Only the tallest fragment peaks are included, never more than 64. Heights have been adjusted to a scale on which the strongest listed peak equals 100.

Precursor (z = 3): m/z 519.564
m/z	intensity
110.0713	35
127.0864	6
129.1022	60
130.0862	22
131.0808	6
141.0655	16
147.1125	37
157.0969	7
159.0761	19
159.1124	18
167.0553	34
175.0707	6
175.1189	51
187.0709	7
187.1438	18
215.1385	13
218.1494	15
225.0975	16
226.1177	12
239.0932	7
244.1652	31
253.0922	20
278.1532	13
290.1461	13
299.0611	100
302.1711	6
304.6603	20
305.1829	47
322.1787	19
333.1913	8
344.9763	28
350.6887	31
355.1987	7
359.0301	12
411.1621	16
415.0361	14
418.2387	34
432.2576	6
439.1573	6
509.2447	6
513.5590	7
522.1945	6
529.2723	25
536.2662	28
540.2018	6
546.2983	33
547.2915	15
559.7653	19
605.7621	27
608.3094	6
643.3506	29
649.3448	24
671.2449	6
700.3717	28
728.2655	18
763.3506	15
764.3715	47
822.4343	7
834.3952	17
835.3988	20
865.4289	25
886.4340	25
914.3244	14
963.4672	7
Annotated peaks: y1 at 175.12, y2 at 290.15, y3 at 418.24, y4 at 546.30, y5 at 643.35, y5^2+ at 322.18, y6 at 700.37, y6^2+ at 350.69, y8 at 886.43, y9^2+ at 509.24, y10^2+ at 559.77, b2 at 187.07, b4 at 439.16, b5 at 540.20, b6 at 671.24, b7 at 728.27, b9 at 914.32, y4-NH3 at 529.27, b5-H2O at 522.19, a2 at 159.08, a4 at 411.16, precursor-H2O^3+ at 513.56, imm H at 110.07
Best candidate: ADDHTMGEGPQKDR [99%]
PTMs: none | Molecular formula: C61H97N21O25S | Bonds covered: 11 of 13 | Source protein: STXBP1 (MEDL_53419, A0A8S3U5K4) | Protein positions: 211-224 | Neutral mass: 1555.670 Da

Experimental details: Species of origin: Mytilus edulis. Sample conditions: material: digestive gland mitochondria; extract: phosphoprotein enrichment; treatment: hypoxia-reoxygenation (10 min anoxia, 15 min reoxygenation). Proteolysis: trypsin. Instrument | Q Exactive.